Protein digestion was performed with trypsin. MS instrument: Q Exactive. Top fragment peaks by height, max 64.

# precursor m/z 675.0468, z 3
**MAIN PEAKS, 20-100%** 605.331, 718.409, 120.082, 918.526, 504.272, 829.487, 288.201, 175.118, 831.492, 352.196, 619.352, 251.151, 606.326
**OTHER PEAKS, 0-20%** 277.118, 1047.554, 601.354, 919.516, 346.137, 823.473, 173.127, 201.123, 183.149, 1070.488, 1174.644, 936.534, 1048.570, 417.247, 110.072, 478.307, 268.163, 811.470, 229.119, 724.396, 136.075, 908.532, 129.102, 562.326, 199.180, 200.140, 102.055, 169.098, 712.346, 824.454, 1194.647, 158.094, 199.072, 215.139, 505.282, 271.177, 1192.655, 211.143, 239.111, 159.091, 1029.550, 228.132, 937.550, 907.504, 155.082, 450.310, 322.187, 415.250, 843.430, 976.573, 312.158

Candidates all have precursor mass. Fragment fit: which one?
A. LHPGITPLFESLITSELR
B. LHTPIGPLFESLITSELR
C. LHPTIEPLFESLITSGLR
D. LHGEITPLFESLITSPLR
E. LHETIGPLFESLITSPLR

Candidate B. Matched b and y ions: 16 for A, 18 for B, 5 for C, 3 for D and 3 for E.

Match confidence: confident, 99%
What each peak is: {"imm E": 102.055, "imm H": 110.072, "imm F": 120.082, "internal-GP": 155.082, "y1-NH3": 158.094, "internal-SL-CO": 173.127, "y1": 175.118, "internal-PI-CO": 183.149, "internal-SL": 201.123, "internal-PI": 211.143, "internal-IT": 215.139, "internal-HT": 239.111, "b2": 251.151, "internal-PIG": 268.163, "y2-NH3": 271.177, "internal-FE": 277.118, "y2": 288.201, "b3": 352.196, "b8++": 415.250, "y3": 417.247, "y4": 504.272, "b5": 562.326, "b6-H2O": 601.354, "y5": 605.331, "b6": 619.352, "y6": 718.409, "b8-H2O": 811.470, "b8": 829.487, "y7": 831.492, "y8": 918.526, "b9": 976.573, "y9-H2O": 1029.550, "y9": 1047.554, "b11-H2O": 1174.644, "b11": 1192.655, "y10": 1194.647}